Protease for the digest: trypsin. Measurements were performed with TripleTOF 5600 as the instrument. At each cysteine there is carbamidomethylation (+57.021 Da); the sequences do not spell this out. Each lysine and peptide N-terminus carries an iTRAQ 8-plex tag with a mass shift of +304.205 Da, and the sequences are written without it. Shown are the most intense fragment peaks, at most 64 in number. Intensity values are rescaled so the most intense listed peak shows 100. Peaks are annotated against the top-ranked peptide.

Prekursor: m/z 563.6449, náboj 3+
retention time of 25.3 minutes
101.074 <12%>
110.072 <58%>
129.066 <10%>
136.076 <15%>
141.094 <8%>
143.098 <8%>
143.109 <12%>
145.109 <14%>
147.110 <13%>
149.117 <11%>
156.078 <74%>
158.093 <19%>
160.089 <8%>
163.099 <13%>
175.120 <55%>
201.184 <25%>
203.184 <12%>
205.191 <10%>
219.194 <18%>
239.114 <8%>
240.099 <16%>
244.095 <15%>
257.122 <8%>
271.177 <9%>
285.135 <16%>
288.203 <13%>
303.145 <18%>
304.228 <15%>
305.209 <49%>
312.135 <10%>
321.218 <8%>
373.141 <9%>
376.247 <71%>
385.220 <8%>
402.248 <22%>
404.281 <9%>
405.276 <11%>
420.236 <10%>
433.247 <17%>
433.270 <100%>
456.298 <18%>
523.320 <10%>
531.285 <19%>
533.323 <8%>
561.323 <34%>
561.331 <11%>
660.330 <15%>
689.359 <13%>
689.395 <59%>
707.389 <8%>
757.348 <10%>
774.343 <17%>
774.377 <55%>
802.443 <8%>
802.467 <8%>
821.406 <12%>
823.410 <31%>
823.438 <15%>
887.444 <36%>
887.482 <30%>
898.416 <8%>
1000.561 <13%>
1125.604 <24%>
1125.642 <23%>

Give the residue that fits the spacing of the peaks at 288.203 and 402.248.
They sit 114.045 apart, and that matches asparagine (N) (residue mass 114.043).

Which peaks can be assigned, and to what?
175.12 -> y1; 288.20 -> y2; 402.25 -> y3; 531.29 -> y4; 660.33 -> y5; 774.38 -> y6; 887.44 -> y7; 1000.56 -> y8; 433.27 -> b1; 561.33 -> b2; 689.40 -> b3; 802.47 -> b4; 158.09 -> y1-NH3; 271.18 -> y2-NH3; 385.22 -> y3-NH3; 757.35 -> y6-NH3; 405.28 -> a1

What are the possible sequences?
QQQLLNEENLR [near certain]

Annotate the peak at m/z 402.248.
m/z 402.248: y3, the last 3 residues (NLR), charge 1+.

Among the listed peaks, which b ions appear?
b1, b2, b3 and b4.

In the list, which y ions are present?
y1, y2, y3, y4, y5, y6, y7 and y8.

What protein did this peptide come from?
AAA+ ATPase domain-containing protein (ATAD3A, A0ABI7YH97), residues 146 to 156.